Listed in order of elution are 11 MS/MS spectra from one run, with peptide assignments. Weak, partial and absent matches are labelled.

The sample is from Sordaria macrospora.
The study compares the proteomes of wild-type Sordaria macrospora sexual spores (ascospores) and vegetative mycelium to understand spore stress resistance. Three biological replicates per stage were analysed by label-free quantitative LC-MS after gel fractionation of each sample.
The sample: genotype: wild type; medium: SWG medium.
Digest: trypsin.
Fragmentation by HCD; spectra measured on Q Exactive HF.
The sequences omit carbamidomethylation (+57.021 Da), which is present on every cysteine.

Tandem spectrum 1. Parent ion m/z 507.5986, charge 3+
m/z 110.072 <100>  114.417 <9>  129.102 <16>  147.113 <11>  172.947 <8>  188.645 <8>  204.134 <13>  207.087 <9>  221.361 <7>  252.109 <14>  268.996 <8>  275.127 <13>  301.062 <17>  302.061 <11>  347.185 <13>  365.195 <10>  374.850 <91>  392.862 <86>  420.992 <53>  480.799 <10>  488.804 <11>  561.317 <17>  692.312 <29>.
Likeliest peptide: HNILTLHSSANEGK, probability 90%
Cleavages seen: 4 of 13 | Protein match: Phosphoenolpyruvate carboxykinase (ATP) (SMACR_00695, A0A8S8ZZC0) | Residues the ladder does not order: H1-N2, L4-E12
Explained peaks:
| m/z | ion |
|---|---|
| 110.072 | imm. H |
| 129.102 | y1-H2O |
| 147.113 | y1 |
| 204.134 | y2 |
| 252.109 | b2 |
| 347.185 | b3-H2O |
| 365.195 | b3 |
| 561.317 | b5-H2O |

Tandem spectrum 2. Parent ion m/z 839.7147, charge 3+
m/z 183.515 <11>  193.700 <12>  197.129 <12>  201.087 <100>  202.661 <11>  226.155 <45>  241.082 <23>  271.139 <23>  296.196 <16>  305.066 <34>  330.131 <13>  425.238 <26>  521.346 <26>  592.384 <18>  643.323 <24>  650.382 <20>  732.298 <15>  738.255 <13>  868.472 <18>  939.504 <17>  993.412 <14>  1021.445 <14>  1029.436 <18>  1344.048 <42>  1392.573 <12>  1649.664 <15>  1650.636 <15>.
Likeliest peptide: AAQEGAKDEEM(+15.99)TDADAPKPVVEEA, probability 90%
Cleavages seen: 7 of 23 | Protein match: Heat shock protein Hsp88 (SMACR_01721, A0A8S8ZYJ1) | Residues the ladder does not order: A1-Q3, E4-E10, M11-D13, P17-K18, P19-A24
Explained peaks:
| m/z | ion |
|---|---|
| 197.129 | internal PV |
| 201.087 | y2-H2O |
| 226.155 | internal PK |
| 271.139 | b3 |
| 296.196 | internal PVV |
| 330.131 | y3-H2O |
| 425.238 | internal PVVE |
| 521.346 | internal PKPVV |
| 643.323 | y6 |
| 650.382 | internal PKPVVE |
| 732.298 | b14 2+ |
| 868.472 | y8 |
| 939.504 | y9 |
| 1029.436 | b10 |
| 1392.573 | b13 |
| 1649.664 | b16 |

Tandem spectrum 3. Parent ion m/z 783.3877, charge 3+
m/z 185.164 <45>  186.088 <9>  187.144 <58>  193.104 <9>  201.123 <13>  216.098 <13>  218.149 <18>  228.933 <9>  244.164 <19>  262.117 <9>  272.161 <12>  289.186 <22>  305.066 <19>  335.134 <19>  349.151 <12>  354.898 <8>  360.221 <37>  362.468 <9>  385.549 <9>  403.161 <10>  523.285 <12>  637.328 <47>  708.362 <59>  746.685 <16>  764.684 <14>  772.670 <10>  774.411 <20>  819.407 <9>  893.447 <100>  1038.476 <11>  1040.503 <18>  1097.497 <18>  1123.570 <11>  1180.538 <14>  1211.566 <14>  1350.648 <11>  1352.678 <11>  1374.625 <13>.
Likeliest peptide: VLNTTSTSGIYGNFGQANYAAAK, probability 90%
Cleavages seen: 10 of 22 | Protein match: Peroxisomal hydratase-dehydrogenase-epimerase (SMACR_09269, A0A8S8ZHD1) | Residues the ladder does not order: V1-I10, G12-N13, G15-Q16, A22-K23
Explained peaks:
| m/z | ion |
|---|---|
| 185.164 | a2 |
| 186.088 | internal GQ |
| 201.123 | y2-NH3 |
| 216.098 | internal NT |
| 218.149 | y2 |
| 262.117 | internal NF |
| 272.161 | y3-NH3 |
| 289.186 | y3 |
| 335.134 | internal YGN |
| 360.221 | y4 |
| 523.285 | y5 |
| 637.328 | y6 |
| 708.362 | y7 |
| 819.407 | y8-NH3 |
| 893.447 | y9 |
| 1040.503 | y10 |
| 1211.566 | y12 |
| 1374.625 | y13 |

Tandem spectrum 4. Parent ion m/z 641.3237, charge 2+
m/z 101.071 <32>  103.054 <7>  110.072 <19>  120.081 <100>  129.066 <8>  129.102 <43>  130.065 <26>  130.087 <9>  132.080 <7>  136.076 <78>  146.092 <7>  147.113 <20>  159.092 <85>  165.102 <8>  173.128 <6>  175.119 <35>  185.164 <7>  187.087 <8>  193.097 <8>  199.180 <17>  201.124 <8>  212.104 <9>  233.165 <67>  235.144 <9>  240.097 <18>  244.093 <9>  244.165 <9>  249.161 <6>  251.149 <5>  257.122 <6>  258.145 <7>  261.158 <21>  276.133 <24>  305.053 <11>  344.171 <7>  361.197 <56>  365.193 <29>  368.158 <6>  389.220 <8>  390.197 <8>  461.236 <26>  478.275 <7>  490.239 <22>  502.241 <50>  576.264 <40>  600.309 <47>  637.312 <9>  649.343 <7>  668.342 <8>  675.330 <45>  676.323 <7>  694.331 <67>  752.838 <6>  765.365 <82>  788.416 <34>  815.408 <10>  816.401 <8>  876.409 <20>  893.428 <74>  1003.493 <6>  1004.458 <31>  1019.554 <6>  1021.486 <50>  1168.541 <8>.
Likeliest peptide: IFQQAGFEWR, probability 99%
Cleavages seen: 9 of 9 | Protein match: 3-isopropylmalate dehydratase (SMACR_01760, A0A8S8ZY95) | Residues the ladder does not order: none
Explained peaks:
| m/z | ion |
|---|---|
| 101.071 | imm. Q |
| 120.081 | imm. F |
| 129.066 | internal AG |
| 159.092 | imm. W |
| 175.119 | y1 |
| 233.165 | a2 |
| 257.122 | internal QQ |
| 261.158 | b2 |
| 276.133 | internal FQ |
| 344.171 | y2-NH3 |
| 361.197 | y2 |
| 389.220 | b3 |
| 490.239 | y3 |
| 502.241 | y8-H2O 2+ |
| 576.264 | y9-NH3 2+ |
| 637.312 | y4 |
| 676.323 | y5-H2O |
| 694.331 | y5 |
| 765.365 | y6 |
| 876.409 | y7-NH3 |
| 893.428 | y7 |
| 1003.493 | y8-H2O |
| 1004.458 | y8-NH3 |
| 1021.486 | y8 |
| 1168.541 | y9 |

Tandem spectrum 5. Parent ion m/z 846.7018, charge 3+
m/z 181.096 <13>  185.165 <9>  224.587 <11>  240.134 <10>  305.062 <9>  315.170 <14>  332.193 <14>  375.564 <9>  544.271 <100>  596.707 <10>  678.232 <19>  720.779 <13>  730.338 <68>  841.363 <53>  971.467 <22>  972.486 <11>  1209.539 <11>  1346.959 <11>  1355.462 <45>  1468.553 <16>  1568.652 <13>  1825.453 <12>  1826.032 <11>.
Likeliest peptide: YCGNSYHGWDDLVLQGEPDQGK, probability 90%
Cleavages seen: 6 of 21 | Protein match: Rieske domain-containing protein (SMACR_09295, A0A8S9A1D5) | Residues the ladder does not order: Y1-D11, L14-Q15, G16-E17, P18-D19, Q20-K22
Explained peaks:
| m/z | ion |
|---|---|
| 315.170 | y3-NH3 |
| 332.193 | y3 |
| 544.271 | y5 |
| 678.232 | b11 2+ |
| 730.338 | y7 |
| 841.363 | y8-NH3 |
| 971.467 | y9 |
| 1355.462 | b11 |
| 1468.553 | b12 |

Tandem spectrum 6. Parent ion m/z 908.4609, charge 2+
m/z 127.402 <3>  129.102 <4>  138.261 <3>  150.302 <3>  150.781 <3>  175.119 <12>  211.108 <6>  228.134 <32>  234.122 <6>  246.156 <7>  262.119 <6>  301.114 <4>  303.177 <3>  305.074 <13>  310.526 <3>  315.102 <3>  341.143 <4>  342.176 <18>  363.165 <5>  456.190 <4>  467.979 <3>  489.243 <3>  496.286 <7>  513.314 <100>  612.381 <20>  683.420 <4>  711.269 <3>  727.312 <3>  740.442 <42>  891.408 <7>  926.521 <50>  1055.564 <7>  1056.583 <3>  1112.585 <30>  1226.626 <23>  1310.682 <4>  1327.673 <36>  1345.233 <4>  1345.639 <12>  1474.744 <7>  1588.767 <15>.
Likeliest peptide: VQNFTNGEWGAVPAVAR, probability 99%
Cleavages seen: 13 of 16 | Protein match: Aconitate hydratase, mitochondrial (SMACR_03518, A0A8S9A201) | Residues the ladder does not order: V1-Q2, P13-V15
Explained peaks:
| m/z | ion |
|---|---|
| 175.119 | y1 |
| 211.108 | b2-NH3 |
| 228.134 | b2 |
| 234.122 | internal NF-CO |
| 246.156 | y2 |
| 262.119 | internal NF |
| 301.114 | internal NGE |
| 342.176 | b3 |
| 363.165 | internal NFT |
| 489.243 | b4 |
| 496.286 | y5-NH3 |
| 513.314 | y5 |
| 612.381 | y6 |
| 683.420 | y7 |
| 740.442 | y8 |
| 926.521 | y9 |
| 1055.564 | y10 |
| 1112.585 | y11 |
| 1226.626 | y12 |
| 1327.673 | y13 |
| 1474.744 | y14 |

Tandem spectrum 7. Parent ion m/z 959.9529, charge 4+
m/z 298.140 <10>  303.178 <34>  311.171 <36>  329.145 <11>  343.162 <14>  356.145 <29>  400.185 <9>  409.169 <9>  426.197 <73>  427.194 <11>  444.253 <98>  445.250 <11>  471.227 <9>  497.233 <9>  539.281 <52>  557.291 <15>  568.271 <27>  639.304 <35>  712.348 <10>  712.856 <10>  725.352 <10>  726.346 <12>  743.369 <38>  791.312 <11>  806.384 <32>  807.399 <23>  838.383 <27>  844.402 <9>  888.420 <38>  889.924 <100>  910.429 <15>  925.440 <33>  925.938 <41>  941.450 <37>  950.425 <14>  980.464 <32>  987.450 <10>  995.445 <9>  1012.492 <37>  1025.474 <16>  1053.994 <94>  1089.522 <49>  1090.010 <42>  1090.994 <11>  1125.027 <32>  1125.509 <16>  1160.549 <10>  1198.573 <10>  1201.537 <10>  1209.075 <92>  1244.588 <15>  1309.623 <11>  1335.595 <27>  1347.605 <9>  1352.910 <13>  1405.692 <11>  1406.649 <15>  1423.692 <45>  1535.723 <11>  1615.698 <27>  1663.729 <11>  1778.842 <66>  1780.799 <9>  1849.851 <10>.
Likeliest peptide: not identified

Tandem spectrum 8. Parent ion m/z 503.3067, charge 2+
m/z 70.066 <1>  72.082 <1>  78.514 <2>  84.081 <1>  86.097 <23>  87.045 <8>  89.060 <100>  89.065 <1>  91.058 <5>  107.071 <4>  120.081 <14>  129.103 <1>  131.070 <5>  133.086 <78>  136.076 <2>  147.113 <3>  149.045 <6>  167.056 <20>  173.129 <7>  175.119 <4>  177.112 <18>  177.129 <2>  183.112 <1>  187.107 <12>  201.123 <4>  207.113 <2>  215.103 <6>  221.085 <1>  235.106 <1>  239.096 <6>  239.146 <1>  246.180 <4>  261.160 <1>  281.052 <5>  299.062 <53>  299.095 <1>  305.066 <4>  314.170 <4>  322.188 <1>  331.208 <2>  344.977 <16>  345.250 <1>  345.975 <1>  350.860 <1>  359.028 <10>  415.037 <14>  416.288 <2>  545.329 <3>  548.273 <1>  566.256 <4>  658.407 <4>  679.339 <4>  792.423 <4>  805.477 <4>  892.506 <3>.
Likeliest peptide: LSFLEAVVK, probability 99%
Cleavages seen: 8 of 8 | Protein match: PCI domain-containing protein (SMACR_03510, A0A8S8ZHX5) | Residues the ladder does not order: none
Explained peaks:
| m/z | ion |
|---|---|
| 72.082 | imm. V |
| 84.081 | imm. K-NH3 |
| 86.097 | imm. L/I |
| 120.081 | imm. F |
| 129.103 | y1-H2O |
| 147.113 | y1 |
| 173.129 | a2 |
| 183.112 | b2-H2O |
| 201.123 | b2 |
| 246.180 | y2 |
| 345.250 | y3 |
| 416.288 | y4 |
| 545.329 | y5 |
| 658.407 | y6 |
| 805.477 | y7 |
| 892.506 | y8 |

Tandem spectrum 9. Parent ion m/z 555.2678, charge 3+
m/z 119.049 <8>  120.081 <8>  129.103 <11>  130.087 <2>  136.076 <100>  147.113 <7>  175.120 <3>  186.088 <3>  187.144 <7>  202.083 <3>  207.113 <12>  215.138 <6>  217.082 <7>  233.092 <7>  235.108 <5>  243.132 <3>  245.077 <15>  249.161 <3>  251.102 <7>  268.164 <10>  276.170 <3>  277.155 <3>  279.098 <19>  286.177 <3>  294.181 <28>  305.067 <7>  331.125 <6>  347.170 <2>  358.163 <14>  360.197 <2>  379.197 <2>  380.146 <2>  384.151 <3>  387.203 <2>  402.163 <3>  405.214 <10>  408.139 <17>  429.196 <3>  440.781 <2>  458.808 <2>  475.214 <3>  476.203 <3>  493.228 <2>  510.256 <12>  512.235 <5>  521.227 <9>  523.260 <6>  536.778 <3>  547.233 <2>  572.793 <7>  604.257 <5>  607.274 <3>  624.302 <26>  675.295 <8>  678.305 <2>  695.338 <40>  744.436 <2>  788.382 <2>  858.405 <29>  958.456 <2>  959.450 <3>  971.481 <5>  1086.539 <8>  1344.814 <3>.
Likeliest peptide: YDELATLYANSEFK, probability 99%
Cleavages seen: 11 of 13 | Protein match: Protein disulfide-isomerase (SMACR_00384, A0A8S8ZR77) | Residues the ladder does not order: Y1-D2, S11-E12
Explained peaks:
| m/z | ion |
|---|---|
| 120.081 | imm. F |
| 129.103 | y1-H2O |
| 130.087 | y1-NH3 |
| 136.076 | imm. Y |
| 147.113 | y1 |
| 186.088 | internal AN |
| 187.144 | internal TL-CO |
| 202.083 | internal NS |
| 207.113 | internal YA-CO |
| 215.138 | internal TL |
| 217.082 | internal SE |
| 235.108 | internal YA |
| 243.132 | internal EL |
| 245.077 | internal DE |
| 251.102 | a2 |
| 268.164 | internal LAT-H2O |
| 276.170 | y2-H2O |
| 277.155 | y2-NH3 |
| 279.098 | b2 |
| 286.177 | internal LAT |
| 294.181 | y2 |
| 331.125 | internal NSE |
| 358.163 | internal DEL |
| 380.146 | a3 |
| 402.163 | internal ANSE |
| 405.214 | y3-H2O |
| 408.139 | b3 |
| 429.196 | internal DELA |
| 493.228 | y4-NH3 |
| 510.256 | y4 |
| 521.227 | b4 |
| 536.778 | y9 2+ |
| 607.274 | y5-NH3 |
| 624.302 | y5 |
| 675.295 | b6-H2O |
| 678.305 | y6-NH3 |
| 695.338 | y6 |
| 788.382 | b7-H2O |
| 858.405 | y7 |
| 971.481 | y8 |

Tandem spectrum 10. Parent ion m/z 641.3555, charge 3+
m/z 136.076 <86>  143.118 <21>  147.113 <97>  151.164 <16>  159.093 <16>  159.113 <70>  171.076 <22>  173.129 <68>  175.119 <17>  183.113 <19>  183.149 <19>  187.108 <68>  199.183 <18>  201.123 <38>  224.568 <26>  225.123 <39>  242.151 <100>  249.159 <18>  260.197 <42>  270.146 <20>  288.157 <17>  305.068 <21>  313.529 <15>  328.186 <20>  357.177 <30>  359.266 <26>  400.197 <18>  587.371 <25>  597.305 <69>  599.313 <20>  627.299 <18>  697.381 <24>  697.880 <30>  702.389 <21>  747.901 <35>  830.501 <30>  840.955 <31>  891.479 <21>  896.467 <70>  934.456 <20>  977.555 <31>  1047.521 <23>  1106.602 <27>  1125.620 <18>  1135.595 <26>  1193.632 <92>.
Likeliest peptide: LQSVTSLSEFKDLDVLK, probability 99%
Cleavages seen: 11 of 16 | Protein match: N-acetyltransferase domain-containing protein (SMACR_01258, A0A8S8ZUM6) | Residues the ladder does not order: L1-Q2, S3-V4, S6-L7, K11-D12, L13-D14
Explained peaks:
| m/z | ion |
|---|---|
| 147.113 | y1 |
| 159.113 | internal SV-CO |
| 173.129 | internal VT-CO |
| 183.113 | internal VT-H2O |
| 187.108 | internal SV |
| 201.123 | internal VT |
| 225.123 | b2-NH3 |
| 242.151 | b2 |
| 260.197 | y2 |
| 270.146 | internal SVT-H2O |
| 288.157 | internal SVT |
| 328.186 | internal LDV |
| 359.266 | y3 |
| 587.371 | y5 |
| 599.313 | b6-NH3 |
| 697.381 | y12 2+ |
| 697.880 | y12 2+ M+1 |
| 747.901 | y13 2+ |
| 830.501 | y7 |
| 840.955 | y15 2+ |
| 896.467 | y16-NH3 2+ |
| 977.555 | y8 |
| 1106.602 | y9 |
| 1193.632 | y10 |

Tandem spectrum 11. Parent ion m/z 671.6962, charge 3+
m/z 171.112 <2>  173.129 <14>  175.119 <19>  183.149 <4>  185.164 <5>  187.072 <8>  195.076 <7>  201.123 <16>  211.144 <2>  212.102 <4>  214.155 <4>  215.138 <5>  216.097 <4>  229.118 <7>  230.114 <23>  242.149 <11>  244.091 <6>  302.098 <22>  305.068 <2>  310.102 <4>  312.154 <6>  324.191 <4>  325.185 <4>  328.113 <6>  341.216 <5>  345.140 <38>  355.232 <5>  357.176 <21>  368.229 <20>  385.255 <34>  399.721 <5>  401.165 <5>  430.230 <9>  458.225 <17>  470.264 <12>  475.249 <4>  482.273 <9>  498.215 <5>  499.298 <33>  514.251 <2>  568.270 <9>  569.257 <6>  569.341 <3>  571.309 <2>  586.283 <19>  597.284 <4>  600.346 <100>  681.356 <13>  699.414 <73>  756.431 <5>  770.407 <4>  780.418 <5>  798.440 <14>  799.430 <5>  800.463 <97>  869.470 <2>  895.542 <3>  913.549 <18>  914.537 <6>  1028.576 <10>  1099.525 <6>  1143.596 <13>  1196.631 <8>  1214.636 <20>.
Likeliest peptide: TQDIQLVADDLTVTNPIR isolated at M+1, probability 90%
Cleavages seen: 14 of 17 | Residues the ladder does not order: T1-Q2, L6-V7, P16-I17
Explained peaks:
| m/z | ion |
|---|---|
| 171.112 | internal VA |
| 173.129 | internal TV-CO |
| 175.119 | y1 |
| 183.149 | internal PI-CO |
| 187.072 | internal AD |
| 201.123 | internal TV |
| 211.144 | internal PI |
| 212.102 | b2-H2O |
| 214.155 | internal IQ-CO |
| 215.138 | internal LT |
| 216.097 | internal TN |
| 229.118 | internal DI |
| 230.114 | b2 |
| 242.149 | internal IQ |
| 244.091 | internal QD |
| 302.098 | internal ADD |
| 325.185 | internal NPI |
| 328.113 | b3-NH3 |
| 341.216 | internal QLV |
| 345.140 | b3 |
| 355.232 | internal IQL |
| 357.176 | internal QDI |
| 368.229 | y3-NH3 |
| 385.255 | y3 |
| 401.165 | internal VADD |
| 430.230 | a4 |
| 458.225 | b4 |
| 470.264 | internal DIQL |
| 482.273 | y4-NH3 |
| 499.298 | y4 |
| 568.270 | b5-H2O |
| 569.257 | b5-NH3 |
| 586.283 | b5 |
| 600.346 | y5 |
| 681.356 | b6-H2O |
| 699.414 | y6 |
| 780.418 | b7-H2O |
| 798.440 | b7 |
| 800.463 | y7 |
| 869.470 | b8 |
| 895.542 | y8-H2O |
| 913.549 | y8 |
| 1028.576 | y9 |
| 1099.525 | b10 |
| 1143.596 | y10 |
| 1196.631 | y11-H2O |
| 1214.636 | y11 |